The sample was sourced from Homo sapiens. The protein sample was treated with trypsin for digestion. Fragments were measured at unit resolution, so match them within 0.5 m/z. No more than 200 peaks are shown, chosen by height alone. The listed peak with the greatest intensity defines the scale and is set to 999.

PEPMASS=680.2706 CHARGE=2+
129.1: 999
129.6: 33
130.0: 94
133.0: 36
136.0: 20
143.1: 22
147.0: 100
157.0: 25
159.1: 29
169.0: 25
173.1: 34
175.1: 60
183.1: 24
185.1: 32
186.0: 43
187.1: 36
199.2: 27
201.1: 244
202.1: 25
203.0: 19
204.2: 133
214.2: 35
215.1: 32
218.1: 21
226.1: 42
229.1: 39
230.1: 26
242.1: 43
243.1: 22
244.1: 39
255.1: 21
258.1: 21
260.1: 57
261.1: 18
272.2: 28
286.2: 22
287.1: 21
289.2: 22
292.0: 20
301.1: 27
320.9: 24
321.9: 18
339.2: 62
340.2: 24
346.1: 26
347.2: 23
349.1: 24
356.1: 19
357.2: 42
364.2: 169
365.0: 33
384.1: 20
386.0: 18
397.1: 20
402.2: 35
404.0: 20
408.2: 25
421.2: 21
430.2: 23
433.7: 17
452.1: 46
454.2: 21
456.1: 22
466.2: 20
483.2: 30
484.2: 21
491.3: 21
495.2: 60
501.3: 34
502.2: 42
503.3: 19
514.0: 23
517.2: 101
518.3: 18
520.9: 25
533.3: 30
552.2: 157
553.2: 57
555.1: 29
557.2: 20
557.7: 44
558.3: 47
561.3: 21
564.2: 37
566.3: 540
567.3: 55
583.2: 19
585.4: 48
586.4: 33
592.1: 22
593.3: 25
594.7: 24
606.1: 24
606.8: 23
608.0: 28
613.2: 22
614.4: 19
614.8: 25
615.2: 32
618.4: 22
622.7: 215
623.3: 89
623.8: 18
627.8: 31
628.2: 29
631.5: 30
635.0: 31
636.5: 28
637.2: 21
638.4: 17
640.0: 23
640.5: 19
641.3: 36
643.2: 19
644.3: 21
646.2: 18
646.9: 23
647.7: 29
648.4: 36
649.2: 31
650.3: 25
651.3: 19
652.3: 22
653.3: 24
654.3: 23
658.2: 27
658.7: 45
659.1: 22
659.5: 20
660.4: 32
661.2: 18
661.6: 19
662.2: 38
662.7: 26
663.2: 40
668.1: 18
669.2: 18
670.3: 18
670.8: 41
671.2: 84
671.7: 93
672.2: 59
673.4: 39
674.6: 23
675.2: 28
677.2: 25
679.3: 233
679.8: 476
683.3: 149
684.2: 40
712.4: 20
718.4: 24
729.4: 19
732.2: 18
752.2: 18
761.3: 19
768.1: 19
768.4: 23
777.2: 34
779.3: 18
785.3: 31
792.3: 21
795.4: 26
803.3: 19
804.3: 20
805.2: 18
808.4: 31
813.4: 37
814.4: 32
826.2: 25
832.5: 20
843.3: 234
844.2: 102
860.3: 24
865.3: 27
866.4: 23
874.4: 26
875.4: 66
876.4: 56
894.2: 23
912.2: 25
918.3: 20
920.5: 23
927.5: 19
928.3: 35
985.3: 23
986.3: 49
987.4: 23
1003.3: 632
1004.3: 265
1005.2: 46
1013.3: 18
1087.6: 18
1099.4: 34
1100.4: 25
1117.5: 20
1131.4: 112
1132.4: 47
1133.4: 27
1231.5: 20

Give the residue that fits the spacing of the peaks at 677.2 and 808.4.
Taking the difference yields 131.2, in agreement with methionine (M), residue mass 131.0.

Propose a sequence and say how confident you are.
DLKC[Carbamidomethyl]C[Carbamidomethyl]MGMC[Carbamidomethyl]GK
Probability correct: 0.99

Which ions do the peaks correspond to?
- y1 +K, 147.0
- y2 +G, 204.2
- y3 +C[Carbamidomethyl], 364.2
- y4 +M, 495.2
- y5 +G, 552.2
- y6 +M, 683.3
- y7 +C[Carbamidomethyl], 843.3
- y8 +C[Carbamidomethyl], 1003.3
- y9 +K, 1131.4
- y9(2+), 566.3
- y10(2+) +L, 622.7
- b2 +DL, 229.1
- b3 +K, 357.2
- b4 +C[Carbamidomethyl], 517.2
- b5 +C[Carbamidomethyl], 677.2
- b6 +M, 808.4
- b7 +G, 865.3
- y1-H2O, 129.1
- y3-H2O, 346.1
- b3-H2O, 339.2
- a2, 201.1
- parent-H2O(2+), 671.2
- y3 isotope, 365.0
- b4 isotope, 518.3
- y5 isotope, 553.2
- y6 isotope, 684.2
- y7 isotope, 844.2
- y8 isotope, 1004.3
- y9 isotope, 1132.4

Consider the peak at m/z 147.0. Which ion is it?
Identity of m/z 147.0: y1 - the last residue (K), charge 1+.

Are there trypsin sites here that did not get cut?
1, located after K3.

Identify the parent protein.
Antileukoproteinase (SLPI, P03973), residues 114 to 124.

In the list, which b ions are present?
b2, b3, b4, b5, b6 and b7.